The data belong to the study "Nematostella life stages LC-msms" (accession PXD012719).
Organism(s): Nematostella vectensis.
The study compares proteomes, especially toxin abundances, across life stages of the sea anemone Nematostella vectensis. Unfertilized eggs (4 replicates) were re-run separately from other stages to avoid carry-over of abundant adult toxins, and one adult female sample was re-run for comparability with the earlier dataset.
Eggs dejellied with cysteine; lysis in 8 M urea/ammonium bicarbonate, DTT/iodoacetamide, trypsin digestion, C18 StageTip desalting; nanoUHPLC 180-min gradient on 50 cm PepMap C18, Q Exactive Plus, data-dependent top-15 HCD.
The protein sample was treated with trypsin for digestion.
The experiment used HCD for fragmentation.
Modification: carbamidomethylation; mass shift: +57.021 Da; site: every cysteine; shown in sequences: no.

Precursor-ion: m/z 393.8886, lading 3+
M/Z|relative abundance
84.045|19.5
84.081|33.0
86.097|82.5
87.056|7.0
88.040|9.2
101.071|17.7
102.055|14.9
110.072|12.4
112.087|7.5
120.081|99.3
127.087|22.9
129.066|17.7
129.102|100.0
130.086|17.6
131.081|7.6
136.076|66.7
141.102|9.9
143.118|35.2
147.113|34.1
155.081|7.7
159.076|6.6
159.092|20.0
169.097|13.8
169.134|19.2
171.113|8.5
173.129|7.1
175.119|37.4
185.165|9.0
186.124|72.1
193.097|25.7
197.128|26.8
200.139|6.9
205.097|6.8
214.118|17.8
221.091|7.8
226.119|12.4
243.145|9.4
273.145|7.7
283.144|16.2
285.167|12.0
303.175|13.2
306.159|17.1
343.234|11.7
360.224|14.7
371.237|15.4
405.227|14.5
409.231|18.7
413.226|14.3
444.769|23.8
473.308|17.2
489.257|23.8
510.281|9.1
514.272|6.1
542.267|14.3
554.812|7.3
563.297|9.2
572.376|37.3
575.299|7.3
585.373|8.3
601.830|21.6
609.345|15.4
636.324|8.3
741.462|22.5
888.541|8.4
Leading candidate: AGYFGVNKPVK
Est. probability: 99%
Molecular formula: C56H86N14O14
Monoisotopic mass: 1178.6448 Da
Error: -0.7 ppm
Share of listed intensity explained: 36%
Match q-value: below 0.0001
Protein: Acyl-CoA dehydrogenase 6 (NEMVEDRAFT_v1g247336, A7STN4)
Species: Nematostella vectensis
Order taken from the database: G5-V6, N7-K8, P9-V10
Marked peaks: y(1) +K at 147.113; y(3) +PV at 343.234; y(5) +NK at 585.373; y(7) +GV at 741.462; y(7)++ at 371.237; y(8)++ +F at 444.769; y(10)++ +GY at 554.812; b(2) +AG at 129.066; y(1)-H2O at 129.102; y(1)-NH3 at 130.086; a(2) at 101.071; imm. K-NH3 at 84.081; imm. N at 87.056; imm. F at 120.081; imm. Y at 136.076